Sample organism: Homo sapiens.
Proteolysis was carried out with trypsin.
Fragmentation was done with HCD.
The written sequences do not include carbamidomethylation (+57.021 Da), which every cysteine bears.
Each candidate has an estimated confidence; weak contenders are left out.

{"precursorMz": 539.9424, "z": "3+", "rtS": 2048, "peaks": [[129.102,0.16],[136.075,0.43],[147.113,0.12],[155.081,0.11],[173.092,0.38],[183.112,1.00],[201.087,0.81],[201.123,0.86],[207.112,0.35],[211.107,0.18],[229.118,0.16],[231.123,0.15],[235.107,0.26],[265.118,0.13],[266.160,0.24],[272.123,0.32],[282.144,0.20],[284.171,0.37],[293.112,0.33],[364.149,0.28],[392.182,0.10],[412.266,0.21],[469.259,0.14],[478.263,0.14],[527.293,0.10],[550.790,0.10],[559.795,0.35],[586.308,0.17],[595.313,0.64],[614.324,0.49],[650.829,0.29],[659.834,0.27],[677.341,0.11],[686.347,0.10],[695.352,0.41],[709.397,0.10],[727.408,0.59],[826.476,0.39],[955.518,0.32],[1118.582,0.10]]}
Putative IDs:
1. EVAEAYEVLSDKHK [confident]
PTMs: none
Formula: C71H112N18O25
Bond coverage: 12 of 13
Observed mass: 1616.805 Da
Order not shown by the fragments: E1-V2
Peak assignments:
a2 201.123
internal AE 201.087
y10 2+ 595.313
y6 727.408
y5 614.324
Y immonium 136.075
y12 2+ 695.352
y7 826.476
internal AE-CO 173.092
y2 284.171
internal AY-CO 207.112
y9 2+ 559.795
internal YE 293.112
internal AEA 272.123
y8 955.518
y11-H2O 2+ 650.829
internal EAY 364.149
y11 2+ 659.834
internal AY 235.107
y2-H2O 266.160
y3 412.266
b3-H2O 282.144
b2-H2O 211.107
y10-H2O 2+ 586.308
b2 229.118
y1-H2O 129.102
y8 2+ 478.263
y8-H2O 2+ 469.259
internal YE-CO 265.118
y1 147.113
y9 1118.582
y12-H2O 2+ 686.347
y6-H2O 709.397
y9-H2O 2+ 550.790
y4 527.293
internal YEV 392.182